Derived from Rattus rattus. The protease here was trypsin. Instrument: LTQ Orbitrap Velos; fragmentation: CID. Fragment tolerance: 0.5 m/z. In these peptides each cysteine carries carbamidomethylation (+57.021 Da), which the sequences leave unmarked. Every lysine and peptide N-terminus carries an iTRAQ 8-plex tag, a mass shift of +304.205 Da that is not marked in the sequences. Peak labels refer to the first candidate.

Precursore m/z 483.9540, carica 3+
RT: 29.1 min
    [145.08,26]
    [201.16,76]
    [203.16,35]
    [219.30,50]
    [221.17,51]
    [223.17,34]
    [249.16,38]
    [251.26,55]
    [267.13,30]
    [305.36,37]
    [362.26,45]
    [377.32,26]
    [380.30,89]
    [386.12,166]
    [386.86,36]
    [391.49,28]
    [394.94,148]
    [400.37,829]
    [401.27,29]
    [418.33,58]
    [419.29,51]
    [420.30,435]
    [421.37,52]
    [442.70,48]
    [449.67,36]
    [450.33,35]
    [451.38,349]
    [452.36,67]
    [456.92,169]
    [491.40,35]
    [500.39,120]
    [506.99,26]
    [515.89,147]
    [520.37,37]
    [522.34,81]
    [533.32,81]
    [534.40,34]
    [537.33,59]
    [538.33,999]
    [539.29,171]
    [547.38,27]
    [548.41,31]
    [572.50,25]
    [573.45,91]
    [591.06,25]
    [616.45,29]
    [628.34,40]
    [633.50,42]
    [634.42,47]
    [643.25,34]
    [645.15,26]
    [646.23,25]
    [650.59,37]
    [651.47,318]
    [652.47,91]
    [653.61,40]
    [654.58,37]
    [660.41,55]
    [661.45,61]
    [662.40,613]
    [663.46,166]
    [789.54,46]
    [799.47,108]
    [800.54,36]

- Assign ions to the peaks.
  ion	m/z
y2	538.33
b4^2+	400.37
b3	662.40
b1	420.30
y1	451.38
y3	651.47
y2 13C	539.29
b5^2+	456.92
b3 13C	663.46
y4^2+	394.94
y6^2+	515.89
b6^2+	500.39
b4	799.47
y3 13C	652.47
b2	533.32
y1 13C	452.36
b1 13C	421.37
y3-18	633.50
y2-18	520.37
b4 13C	800.54
b2 13C	534.40

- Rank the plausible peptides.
  1) DLEHLSK - 0.99

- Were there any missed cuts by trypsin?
  There are none.

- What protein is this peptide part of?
  Protein disulfide-isomerase A4 (Pdia4, P38659, Rattus norvegicus), residues 621 to 627.

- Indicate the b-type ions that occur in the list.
  b1, b2, b3, b4, b5 and b6.

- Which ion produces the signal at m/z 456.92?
  m/z 456.92 corresponds to b5^2+, i.e. the first 5 residues (DLEHL), charge 2+.